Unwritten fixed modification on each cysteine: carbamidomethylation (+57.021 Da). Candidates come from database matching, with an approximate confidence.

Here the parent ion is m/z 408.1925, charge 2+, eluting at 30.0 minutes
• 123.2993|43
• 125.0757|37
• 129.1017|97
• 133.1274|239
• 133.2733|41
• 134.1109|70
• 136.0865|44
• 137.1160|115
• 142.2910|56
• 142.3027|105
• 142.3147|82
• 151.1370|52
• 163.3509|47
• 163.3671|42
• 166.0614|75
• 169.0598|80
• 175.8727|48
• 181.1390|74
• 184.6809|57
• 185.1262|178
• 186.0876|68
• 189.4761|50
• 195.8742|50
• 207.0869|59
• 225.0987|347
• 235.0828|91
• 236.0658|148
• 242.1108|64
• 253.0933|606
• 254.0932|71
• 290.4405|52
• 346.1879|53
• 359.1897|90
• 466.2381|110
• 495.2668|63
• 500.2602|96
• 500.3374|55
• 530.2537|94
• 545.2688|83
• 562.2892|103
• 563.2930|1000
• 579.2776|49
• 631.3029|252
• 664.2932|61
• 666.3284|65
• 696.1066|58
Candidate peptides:
* DHPGHSR[Label:13C(6)15N(4)] - 0.90
Monoisotopic mass: 814.3710 Da
Precursor error: -0.6 ppm
Matched intensity: 43%
Bond coverage: 3 of 6
Species: Homo sapiens
Precursor neutral mass: 814.370 Da
Order not fixed by the main ion series: D1-H2, G4-S6
Peaks accounted for: 185.1262 [y1], 225.0987 [a2], 235.0828 [b2-H2O], 253.0933 [b2], 466.2381 [y4], 563.2930 [y5]

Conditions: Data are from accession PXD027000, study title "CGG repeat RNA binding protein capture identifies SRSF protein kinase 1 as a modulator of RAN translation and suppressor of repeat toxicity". The biological source of the sample is Homo sapiens. The study captures proteins bound to CGG repeat RNA inside cells to find regulators of repeat-associated non-AUG (RAN) translation in FXTAS. HEK293T cells were SILAC-labelled, with light cells expressing a PP7-tagged AUG-nLuc control RNA, medium cells a CGG100 repeat RNA and heavy cells a GGGGCC70 repeat RNA. Tagged RNAs were pulled down via FLAG-tagged PP7 coat protein under basal conditions or after thapsigargin-induced stress, in two independent experiments. Triplex SILAC HEK293T, PP7-tagged RNA baits captured with PCP-3xFLAG on M2 FLAG beads; on-bead DTT reduction and trypsin digestion; 50 cm PepMap C18 nano-LC, 180 min gradient; Orbitrap Fusion. The sample: strain: HEK293T; material: cells; extract: FLAG pull-down of PP7-tagged RNA. The proteins underwent trypsin digestion. Instrument: Orbitrap Fusion; fragmentation: HCD.